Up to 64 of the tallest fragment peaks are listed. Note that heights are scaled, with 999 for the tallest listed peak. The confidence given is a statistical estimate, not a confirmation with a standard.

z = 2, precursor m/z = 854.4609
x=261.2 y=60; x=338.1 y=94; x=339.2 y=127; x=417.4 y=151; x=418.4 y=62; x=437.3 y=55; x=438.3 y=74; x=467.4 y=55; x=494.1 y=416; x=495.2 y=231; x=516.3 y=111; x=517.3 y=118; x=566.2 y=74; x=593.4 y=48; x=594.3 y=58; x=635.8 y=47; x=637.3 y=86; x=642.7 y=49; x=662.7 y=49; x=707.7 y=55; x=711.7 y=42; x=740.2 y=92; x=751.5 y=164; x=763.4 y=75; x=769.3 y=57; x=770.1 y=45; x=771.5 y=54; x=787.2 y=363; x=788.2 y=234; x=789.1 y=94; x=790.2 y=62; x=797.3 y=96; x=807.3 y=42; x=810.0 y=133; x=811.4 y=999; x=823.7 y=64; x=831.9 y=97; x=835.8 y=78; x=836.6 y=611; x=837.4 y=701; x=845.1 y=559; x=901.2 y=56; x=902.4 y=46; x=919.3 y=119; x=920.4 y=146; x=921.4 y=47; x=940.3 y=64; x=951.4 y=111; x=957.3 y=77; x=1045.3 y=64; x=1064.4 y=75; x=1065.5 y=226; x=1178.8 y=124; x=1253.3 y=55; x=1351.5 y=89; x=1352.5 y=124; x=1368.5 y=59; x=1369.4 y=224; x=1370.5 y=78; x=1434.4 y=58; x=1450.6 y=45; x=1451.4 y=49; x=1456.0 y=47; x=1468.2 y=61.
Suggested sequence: WTNQLNSLNQAVVSK[Label:13C(6)]
ID confidence: 99%
Other candidates: -
PTMs: a heavy SILAC label on K15 | Precursor mass error: +1.5 ppm | Explained intensity: 26% | Neutral mass: 1706.907 Da | Order taken from the database: W1-Q4, S7-L8, Q10-A11, V13-K15
Labelled peaks:
845.1,parent-H2O 2+
1065.5,y_10
1369.4,b_12
751.5,y_7
339.2,y_3
1178.8,y_11
1352.5,b_12-NH3
951.4,y_9
740.2,b_6-NH3
1351.5,b_12-H2O
637.3,y_6
1370.5,b_12 M+1
957.3,b_8
438.3,y_4
940.3,b_8-NH3
1450.6,b_13-H2O

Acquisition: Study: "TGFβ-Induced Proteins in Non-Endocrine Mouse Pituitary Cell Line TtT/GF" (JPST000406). Sample from Mus musculus. Sample details: strain: TtT/GF; material: cultured cells; silac mix: vehicle (light) and TGFβ (heavy); fraction: fraction 21. Enzyme: trypsin. The peptides were measured on LTQ Orbitrap. Low-resolution MS/MS; allow 0.5 m/z on fragment masses.